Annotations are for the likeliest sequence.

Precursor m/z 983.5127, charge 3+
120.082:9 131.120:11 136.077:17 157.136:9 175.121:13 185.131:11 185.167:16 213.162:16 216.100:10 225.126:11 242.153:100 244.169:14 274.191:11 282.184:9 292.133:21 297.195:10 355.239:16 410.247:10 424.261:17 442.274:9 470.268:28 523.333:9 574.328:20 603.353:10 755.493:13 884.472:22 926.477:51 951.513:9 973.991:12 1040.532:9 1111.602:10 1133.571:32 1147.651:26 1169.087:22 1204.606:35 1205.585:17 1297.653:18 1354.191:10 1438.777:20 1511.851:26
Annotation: 175.121 y1, 274.191 y2, 603.353 y5, 884.472 y8, 1111.602 y10, 926.477 y17++, 1040.532 y19++, 1133.571 y21++, 1169.087 y22++, 1204.606 y23++, 1297.653 y25++, 1354.191 y26++, 242.153 b2, 355.239 b3, 442.274 b4, 225.126 b2-NH3, 424.261 b4-H2O, 523.333 b5-H2O, 216.100 int SQ
Match: LQISVAAGEDLPVSQDDVQVSGHSIEVR
Assignment confidence: fairly confident, 90%
Mods: none
Elemental formula: C125H206N36O46
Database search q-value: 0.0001
Source protein: biotin carboxylase (C122C_0889, A0A9Q3SXG6)
Species: Leuconostoc gasicomitatum
Precursor neutral mass: 2947.516 Da
Order taken from the database: L1-Q2, G8-E9, D10-L11, P12-V18, Q19-V20, S21-H23, S24-E26

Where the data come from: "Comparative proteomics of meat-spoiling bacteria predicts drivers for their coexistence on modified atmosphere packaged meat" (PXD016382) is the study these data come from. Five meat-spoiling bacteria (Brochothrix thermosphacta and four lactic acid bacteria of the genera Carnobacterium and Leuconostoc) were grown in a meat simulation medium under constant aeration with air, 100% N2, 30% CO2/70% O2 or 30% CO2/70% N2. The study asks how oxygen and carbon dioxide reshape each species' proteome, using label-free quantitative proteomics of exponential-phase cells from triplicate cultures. Experimental condition: material: bacterial cells; medium: meat simulation medium; time: exponential growth phase. enzyme=trypsin. Instrument: Q Exactive HF-X; fragmentation: HCD.